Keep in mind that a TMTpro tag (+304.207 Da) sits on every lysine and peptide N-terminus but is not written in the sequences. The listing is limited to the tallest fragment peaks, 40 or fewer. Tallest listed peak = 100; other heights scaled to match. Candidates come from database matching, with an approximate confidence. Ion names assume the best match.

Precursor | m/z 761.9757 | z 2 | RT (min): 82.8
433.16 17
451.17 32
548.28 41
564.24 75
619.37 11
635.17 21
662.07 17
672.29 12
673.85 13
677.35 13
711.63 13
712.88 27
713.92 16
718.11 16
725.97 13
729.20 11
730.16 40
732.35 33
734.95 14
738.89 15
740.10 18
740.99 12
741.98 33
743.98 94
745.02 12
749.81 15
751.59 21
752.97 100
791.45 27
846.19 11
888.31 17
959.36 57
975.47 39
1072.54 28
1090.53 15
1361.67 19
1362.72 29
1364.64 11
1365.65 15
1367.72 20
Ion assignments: y1+ = 451.17, y2+ = 564.24, y3+ = 677.35, y4+ = 791.45, y6+ = 975.47, y7+ = 1090.53, b1+ = 433.16, b2+ = 548.28, b3+ = 619.37, b4+ = 732.35, b6+ = 959.36, b7+ = 1072.54, precursor-H2O++ = 752.97
Matches:
* QDAINILK (99%)
Monoisotopic mass: 1521.9376 Da
Error: -0.5 ppm
Share of listed intensity explained: 47%
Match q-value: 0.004
Species: Homo sapiens
Order not shown by the fragments: none

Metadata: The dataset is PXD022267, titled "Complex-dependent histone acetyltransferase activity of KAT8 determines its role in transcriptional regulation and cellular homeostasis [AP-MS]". Sample origin: Homo sapiens. Proteolytic enzyme: trypsin. Fragmentation was carried out by CID, with Orbitrap Fusion Lumos as the instrument. Fragment tolerance: 0.5 m/z.